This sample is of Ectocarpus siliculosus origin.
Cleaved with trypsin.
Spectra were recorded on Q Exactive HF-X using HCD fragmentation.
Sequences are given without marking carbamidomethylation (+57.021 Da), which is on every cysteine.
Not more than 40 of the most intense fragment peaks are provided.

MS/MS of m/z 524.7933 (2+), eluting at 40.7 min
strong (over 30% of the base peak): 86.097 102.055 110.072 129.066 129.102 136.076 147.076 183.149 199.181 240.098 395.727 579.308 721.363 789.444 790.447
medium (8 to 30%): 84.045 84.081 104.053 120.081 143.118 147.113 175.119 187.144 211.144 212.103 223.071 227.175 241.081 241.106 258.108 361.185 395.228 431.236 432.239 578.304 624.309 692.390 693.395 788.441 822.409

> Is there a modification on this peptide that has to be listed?
The answer is no.

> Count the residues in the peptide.
The peptide is 9 residues long.

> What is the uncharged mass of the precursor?
1047.572 Da, the result of (m/z minus 1.00728) times 2.

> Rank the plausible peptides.
LLTPNATYR
Probability: 99%

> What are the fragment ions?
* 86.097 = imm(L/I)
* 199.181 = a_2
* 721.363 = y_6
* 136.076 = imm(Y)
* 175.119 = y_1
* 227.175 = b_2
* 361.185 = y_6++
* 693.395 = b_7-H2O
* 822.409 = y_7
* 624.309 = y_5

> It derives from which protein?
cGMP-dependent protein kinase (Esi_0090_0003, D8LTW0), residues 329 to 337.

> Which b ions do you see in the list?
b2.

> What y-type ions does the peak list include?
y1, y5, y6 and y7.